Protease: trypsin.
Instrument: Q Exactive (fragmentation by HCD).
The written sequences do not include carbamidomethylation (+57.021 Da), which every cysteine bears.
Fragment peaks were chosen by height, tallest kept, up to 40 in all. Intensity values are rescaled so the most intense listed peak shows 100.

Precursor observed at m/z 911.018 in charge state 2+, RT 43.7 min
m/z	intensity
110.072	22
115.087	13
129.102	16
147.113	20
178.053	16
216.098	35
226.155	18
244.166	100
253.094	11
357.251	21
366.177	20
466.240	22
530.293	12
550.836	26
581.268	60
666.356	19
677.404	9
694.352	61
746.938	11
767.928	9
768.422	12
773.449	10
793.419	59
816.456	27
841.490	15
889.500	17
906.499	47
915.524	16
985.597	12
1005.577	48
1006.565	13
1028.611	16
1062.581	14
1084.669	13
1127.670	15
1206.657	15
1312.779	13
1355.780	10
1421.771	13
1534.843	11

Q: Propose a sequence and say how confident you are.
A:
- SQIHDIVLVGGSTR[Deamidated]IPK	highly likely

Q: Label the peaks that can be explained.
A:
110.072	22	imm(H)
115.087	13	unknown
129.102	16	y1-H2O
147.113	20	y1
178.053	16	unknown
216.098	35	b2
226.155	18	y2-H2O
244.166	100	y2
253.094	11	internal HD
357.251	21	y3
366.177	20	internal IHD
466.240	22	b4
530.293	12	unknown
550.836	26	unknown
581.268	60	b5
666.356	19	a6
677.404	9	unknown
694.352	61	b6
746.938	11	unknown
767.928	9	unknown
768.422	12	unknown
773.449	10	unknown
793.419	59	b7
816.456	27	y8
841.490	15	unknown
889.500	17	unknown
906.499	47	b8
915.524	16	y9
985.597	12	unknown
1005.577	48	b9
1006.565	13	unknown
1028.611	16	y10
1062.581	14	b10
1084.669	13	unknown
1127.670	15	y11
1206.657	15	b12
1312.779	13	unknown
1355.780	10	y13
1421.771	13	unknown
1534.843	11	unknown

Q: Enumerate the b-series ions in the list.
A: b2, b4, b5, b6, b7, b8, b9, b10 and b12.

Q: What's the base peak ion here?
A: The peak at m/z 244.166 is the ion y2, which here means the last 2 residues (PK), charge 1+.